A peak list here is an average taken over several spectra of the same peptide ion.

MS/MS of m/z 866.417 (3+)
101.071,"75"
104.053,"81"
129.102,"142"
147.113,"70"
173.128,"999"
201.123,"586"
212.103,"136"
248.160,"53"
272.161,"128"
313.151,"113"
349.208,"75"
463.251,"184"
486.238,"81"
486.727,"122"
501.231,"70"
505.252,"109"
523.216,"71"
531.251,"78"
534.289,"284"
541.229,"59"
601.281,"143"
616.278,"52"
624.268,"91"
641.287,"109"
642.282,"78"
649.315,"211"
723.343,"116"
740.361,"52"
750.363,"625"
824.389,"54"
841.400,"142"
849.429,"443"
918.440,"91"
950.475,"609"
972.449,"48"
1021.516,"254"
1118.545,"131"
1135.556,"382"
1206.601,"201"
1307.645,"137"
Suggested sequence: TVANDGTVTMATGATANATVTDANTTK (prob. 99%)
Modifications: none
Molecular formula: C104H177N31O44S
Explained intensity: 80%
Protein: Flagellin (fliC, P04949)
Peak labels: 147.11 (y1) | 248.16 (y2) | 349.21 (y3) | 463.25 (y4) | 534.29 (y5) | 649.32 (y6) | 750.36 (y7) | 849.43 (y8) | 950.48 (y9) | 1021.52 (y10) | 1135.56 (y11) | 1206.60 (y12) | 1307.65 (y13) | 201.12 (b2) | 272.16 (b3) | 501.23 (b5) | 129.10 (y1-H2O) | 541.23 (b6-NH3) | 641.29 (b7-H2O) | 740.36 (b8-H2O) | 841.40 (b9-H2O) | 972.45 (b10-H2O) | 173.13 (a2) | 104.05 (imm(M)) | 642.28 (b7-H2O isotope)

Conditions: Taxon: Escherichia coli. Frag. method: HCD.